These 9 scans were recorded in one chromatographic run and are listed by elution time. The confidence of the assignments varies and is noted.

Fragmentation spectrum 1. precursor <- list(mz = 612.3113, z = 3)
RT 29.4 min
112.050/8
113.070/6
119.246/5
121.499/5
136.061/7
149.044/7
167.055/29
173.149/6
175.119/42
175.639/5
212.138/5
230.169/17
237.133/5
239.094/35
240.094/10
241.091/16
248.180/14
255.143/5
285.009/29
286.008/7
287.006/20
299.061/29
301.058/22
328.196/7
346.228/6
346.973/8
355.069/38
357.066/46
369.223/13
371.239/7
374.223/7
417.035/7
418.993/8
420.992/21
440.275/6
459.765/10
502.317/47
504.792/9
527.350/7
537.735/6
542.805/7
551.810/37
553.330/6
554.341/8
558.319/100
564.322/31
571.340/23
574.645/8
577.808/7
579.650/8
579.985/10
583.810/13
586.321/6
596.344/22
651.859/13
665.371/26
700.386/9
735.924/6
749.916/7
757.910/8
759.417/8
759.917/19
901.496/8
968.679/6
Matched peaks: nothing assigned
Putative peptide: unknown

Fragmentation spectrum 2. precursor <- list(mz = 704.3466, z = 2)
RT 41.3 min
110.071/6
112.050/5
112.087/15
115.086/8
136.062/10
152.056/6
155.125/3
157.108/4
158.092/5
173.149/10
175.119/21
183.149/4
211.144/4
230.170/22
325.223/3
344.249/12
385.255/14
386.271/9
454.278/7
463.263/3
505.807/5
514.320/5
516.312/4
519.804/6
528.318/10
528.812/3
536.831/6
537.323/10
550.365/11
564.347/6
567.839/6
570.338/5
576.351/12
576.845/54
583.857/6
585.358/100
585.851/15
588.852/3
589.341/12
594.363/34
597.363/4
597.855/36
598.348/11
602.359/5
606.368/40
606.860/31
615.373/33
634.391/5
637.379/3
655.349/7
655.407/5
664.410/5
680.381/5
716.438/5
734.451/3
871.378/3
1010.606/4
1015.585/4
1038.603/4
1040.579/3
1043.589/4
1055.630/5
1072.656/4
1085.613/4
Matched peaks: nothing assigned
Putative peptide: not identified

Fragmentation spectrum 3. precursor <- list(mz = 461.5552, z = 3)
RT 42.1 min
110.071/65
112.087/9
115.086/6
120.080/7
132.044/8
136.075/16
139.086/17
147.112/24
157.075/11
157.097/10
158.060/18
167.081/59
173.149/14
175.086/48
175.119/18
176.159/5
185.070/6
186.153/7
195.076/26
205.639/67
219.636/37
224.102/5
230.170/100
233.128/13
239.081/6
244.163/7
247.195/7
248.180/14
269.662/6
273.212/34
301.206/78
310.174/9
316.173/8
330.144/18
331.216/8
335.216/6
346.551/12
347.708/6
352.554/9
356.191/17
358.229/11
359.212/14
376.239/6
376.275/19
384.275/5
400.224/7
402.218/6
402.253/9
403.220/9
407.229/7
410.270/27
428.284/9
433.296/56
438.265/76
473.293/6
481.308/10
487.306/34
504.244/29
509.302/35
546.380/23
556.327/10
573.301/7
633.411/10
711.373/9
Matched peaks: nothing assigned
Putative peptide: no reliable match

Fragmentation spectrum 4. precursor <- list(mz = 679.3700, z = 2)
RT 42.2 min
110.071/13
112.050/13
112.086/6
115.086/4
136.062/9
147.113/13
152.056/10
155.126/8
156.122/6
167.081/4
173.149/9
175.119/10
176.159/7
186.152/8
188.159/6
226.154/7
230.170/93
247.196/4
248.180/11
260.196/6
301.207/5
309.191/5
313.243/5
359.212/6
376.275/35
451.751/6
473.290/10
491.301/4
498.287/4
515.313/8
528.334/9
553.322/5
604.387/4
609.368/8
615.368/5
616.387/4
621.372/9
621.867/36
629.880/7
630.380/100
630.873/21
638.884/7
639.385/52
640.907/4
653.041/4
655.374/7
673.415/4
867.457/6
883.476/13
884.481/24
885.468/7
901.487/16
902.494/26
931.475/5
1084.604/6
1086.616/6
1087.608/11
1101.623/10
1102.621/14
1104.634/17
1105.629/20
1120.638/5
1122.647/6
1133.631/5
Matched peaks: nothing assigned
Putative peptide: not identified

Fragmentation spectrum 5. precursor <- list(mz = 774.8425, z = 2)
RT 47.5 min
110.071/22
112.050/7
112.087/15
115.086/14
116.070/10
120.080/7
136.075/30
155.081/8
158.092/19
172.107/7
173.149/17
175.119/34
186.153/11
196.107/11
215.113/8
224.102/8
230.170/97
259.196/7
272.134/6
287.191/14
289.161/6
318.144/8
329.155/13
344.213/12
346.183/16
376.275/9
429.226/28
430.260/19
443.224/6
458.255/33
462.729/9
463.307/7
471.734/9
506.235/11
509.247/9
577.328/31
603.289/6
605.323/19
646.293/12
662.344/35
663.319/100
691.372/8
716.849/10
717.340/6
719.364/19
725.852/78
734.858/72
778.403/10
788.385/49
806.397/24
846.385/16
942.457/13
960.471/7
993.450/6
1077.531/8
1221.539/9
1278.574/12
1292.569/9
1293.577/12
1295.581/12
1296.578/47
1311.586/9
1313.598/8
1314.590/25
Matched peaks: nothing assigned
Putative peptide: unidentified

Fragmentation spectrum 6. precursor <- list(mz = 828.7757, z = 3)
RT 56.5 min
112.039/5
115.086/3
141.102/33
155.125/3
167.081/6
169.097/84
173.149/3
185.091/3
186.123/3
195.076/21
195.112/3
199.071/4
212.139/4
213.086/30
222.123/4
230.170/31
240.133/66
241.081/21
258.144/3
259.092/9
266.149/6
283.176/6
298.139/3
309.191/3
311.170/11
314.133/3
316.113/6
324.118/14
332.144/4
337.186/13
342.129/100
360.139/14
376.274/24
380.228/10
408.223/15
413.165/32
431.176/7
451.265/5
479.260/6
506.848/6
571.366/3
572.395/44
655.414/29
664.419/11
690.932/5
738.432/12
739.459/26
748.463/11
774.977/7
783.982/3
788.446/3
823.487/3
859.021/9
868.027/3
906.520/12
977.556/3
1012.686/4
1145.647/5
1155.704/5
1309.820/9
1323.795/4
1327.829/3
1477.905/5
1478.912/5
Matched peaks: {"376.274": "y1 +K[TMT6plex]", "572.395": "y3 +PV", "788.446": "y10 2+", "259.092": "b2 +[Acetyl]-SE", "360.139": "b3 +T", "431.176": "b4 +A", "1012.686": "y5-H3PO4", "506.848": "y5-H3PO4 2+", "571.366": "y6-H3PO4 2+", "1309.820": "y8-H3PO4", "655.414": "y8-H3PO4 2+", "690.932": "y9-H3PO4 2+", "1477.905": "y10-H3PO4", "739.459": "y10-H3PO4 2+", "774.977": "y11-H3PO4 2+", "859.021": "y13-H3PO4 2+", "241.081": "b2-H2O", "342.129": "b3-H2O", "413.165": "b4-H2O", "332.144": "a3", "141.102": "int AP-CO", "169.097": "int AP", "240.133": "int APA", "266.149": "int PAP", "298.139": "int PAE", "311.170": "int APAA", "337.186": "int PAAP", "408.223": "int PAAPA", "479.260": "int PAAPAA", "823.487": "int PAPAEK[TMT6plex]", "230.170": "cleaved tag", "1478.912": "y10-H3PO4 M+1"}
Putative peptide: [Acetyl]-SETAPAAPAAPAPAEK[TMT6plex]T[Phospho]PVK[TMT6plex]
ID confidence: firm
Other contenders: none

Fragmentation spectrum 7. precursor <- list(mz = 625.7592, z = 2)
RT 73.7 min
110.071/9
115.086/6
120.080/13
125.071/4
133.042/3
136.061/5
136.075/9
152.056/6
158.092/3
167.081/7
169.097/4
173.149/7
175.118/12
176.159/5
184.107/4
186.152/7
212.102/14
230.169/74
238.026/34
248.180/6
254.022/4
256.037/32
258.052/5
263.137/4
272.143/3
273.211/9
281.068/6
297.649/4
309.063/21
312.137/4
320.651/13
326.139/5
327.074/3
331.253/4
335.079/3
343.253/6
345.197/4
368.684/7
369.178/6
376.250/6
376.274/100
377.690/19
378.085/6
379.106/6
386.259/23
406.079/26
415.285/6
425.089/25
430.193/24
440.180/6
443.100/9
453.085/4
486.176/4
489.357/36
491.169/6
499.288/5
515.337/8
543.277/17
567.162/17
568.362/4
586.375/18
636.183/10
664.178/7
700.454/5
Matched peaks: nothing assigned
Putative peptide: none found

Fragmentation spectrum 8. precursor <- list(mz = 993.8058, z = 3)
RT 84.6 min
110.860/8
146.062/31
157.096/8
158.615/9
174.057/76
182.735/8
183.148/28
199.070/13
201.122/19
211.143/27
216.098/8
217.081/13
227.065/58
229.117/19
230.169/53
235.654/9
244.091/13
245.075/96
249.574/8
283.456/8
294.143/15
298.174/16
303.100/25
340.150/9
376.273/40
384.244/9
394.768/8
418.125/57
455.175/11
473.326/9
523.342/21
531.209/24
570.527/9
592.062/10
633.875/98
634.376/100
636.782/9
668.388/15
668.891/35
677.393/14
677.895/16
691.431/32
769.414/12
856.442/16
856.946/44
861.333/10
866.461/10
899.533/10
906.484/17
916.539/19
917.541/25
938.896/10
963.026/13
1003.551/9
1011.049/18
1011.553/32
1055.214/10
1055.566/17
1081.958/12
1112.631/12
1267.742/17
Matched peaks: {"376.273": "y1 +K[TMT6plex]", "523.342": "y2 +F", "691.431": "y4 +PA", "916.539": "y6 +PQ", "633.875": "y9 2+ +PPR", "174.057": "b1 +[Acetyl]-M", "303.100": "b2 +E", "418.125": "b3 +D", "531.209": "b4 +L", "861.333": "b7 +DQS", "668.388": "y10-H3PO4 2+", "769.414": "y12-H3PO4 2+", "856.442": "y14-H3PO4 2+", "1011.049": "y17-H3PO4 2+", "146.062": "a1", "298.174": "int SPL", "230.169": "cleaved tag", "634.376": "y9 2+ M+1", "1011.553": "y17-H3PO4 2+ M+1"}
Putative peptide: [Acetyl]-MEDLDQSPLVSSSDS[Phospho]PPRPQPAFK[TMT6plex]
ID confidence: fair
Other contenders: [Acetyl]-MEDLDQSPLVSSS[Phospho]DSPPRPQPAFK[TMT6plex], speculative
Positional isomers that this scan does not fully resolve.

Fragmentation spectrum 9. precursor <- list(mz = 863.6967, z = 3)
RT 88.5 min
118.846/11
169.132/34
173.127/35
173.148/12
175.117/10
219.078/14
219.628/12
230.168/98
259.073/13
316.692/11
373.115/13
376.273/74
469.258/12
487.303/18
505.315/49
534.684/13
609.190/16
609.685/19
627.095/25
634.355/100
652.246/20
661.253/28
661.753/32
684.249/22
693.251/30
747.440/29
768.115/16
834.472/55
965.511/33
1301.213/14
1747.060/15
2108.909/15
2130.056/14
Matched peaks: nothing assigned
Putative peptide: unassigned

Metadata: In terms of species, the sample is from Homo sapiens. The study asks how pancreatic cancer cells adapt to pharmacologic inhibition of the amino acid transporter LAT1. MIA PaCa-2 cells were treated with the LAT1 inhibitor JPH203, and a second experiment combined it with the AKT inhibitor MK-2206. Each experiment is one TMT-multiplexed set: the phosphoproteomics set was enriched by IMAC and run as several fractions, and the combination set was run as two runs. Digested with trypsin. Instrument of acquisition: Q Exactive.